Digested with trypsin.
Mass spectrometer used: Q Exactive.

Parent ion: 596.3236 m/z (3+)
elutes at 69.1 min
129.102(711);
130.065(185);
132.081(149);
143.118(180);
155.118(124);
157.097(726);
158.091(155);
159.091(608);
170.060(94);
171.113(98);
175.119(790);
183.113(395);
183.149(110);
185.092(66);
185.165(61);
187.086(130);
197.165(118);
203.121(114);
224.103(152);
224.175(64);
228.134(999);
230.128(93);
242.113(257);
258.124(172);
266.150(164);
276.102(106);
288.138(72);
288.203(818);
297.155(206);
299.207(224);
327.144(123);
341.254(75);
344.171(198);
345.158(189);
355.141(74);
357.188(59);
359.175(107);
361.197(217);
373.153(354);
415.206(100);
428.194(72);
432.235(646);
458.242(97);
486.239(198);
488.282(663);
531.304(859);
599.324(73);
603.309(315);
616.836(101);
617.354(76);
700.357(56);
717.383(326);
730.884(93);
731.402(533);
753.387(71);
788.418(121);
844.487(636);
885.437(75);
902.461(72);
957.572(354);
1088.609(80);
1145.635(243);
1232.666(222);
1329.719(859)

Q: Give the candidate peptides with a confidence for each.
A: VGAVMPSGMIIKDAELR 99%

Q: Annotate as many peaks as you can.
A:
129.102	a2
143.118	int AV-CO
157.097	b2
158.091	y1-NH3
171.113	int AV
175.119	y1
185.092	int PS
224.103	int PSG-H2O
228.134	b3
242.113	int PSG
276.102	int SGM
288.203	y2
359.175	int GAVM
373.153	int MPSG
458.242	b5
486.239	int PSGMI
488.282	y4
599.324	int PSGMII
603.309	y5
616.836	y11^2+
730.884	y13^2+
731.402	y6
844.487	y7
957.572	y8
1088.609	y9
1145.635	y10
1232.666	y11
1329.719	y12